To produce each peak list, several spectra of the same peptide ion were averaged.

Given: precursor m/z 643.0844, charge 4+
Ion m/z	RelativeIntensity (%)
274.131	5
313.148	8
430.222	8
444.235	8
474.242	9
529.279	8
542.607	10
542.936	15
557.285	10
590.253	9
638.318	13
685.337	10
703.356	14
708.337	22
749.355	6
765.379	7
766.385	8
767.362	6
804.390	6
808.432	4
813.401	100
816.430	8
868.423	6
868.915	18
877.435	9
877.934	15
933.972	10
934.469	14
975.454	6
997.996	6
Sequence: SSVVTTQIQPLGVFHHAEPEHQK
Confidence: 99%
Not ruled out: none found
Elemental formula: C114H177N33O35
Bond coverage: 10 of 22
Peaks accounted for: 274.131 [b3]; 430.222 [internal VTTQ]; 444.235 [internal TTQI]; 474.242 [b5]; 542.607 [y14^3]; 542.936 [y14^3+i]; 557.285 [b6-H2O]; 638.318 [y5]; 685.337 [b7-H2O]; 703.356 [b7]; 708.337 [y12^2]; 749.355 [y6-H2O]; 767.362 [y6]; 804.390 [y14-H2O^2]; 813.401 [y14^2]; 816.430 [b8]; 868.423 [y15-H2O^2]; 868.915 [y15-NH3^2]; 877.435 [y15^2]; 877.934 [y15^2+i]; 933.972 [y16^2]; 934.469 [y16^2+i]; 975.454 [y8]; 997.996 [y17^2]

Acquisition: This sample is of Zea mays origin. The method of fragmentation was CID.